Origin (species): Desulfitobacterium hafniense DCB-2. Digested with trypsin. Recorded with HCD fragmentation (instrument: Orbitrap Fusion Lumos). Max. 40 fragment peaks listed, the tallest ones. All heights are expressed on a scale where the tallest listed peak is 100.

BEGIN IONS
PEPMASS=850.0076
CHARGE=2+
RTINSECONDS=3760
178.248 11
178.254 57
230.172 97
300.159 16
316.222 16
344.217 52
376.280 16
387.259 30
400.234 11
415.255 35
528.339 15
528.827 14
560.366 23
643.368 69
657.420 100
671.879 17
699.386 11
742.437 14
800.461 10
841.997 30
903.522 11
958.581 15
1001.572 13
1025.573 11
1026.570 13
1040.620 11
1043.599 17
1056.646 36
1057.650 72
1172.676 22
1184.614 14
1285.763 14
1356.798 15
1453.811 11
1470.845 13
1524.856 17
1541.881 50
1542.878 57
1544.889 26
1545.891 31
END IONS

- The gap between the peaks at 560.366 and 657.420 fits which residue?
  Gap: 97.054 | Match: proline (P) | Residue mass: 97.053

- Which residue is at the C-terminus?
  K, that is, lysine.

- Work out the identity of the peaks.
    376.280 y1
  560.366 y3
  657.420 y4
  1056.646 y8
  528.827 y8^2
  344.217 b1
  415.255 b2
  528.339 b3
  643.368 b4
  742.437 b5
  1025.573 b8-NH3
  316.222 a1
  387.259 a2
  300.159 internal ALD
  400.234 internal VGSR
  230.172 tag ion
  1026.570 b8-NH3+i

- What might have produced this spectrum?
  1) [TMT6plex]-NALDVGSRPPSK[TMT6plex]: firm, 99%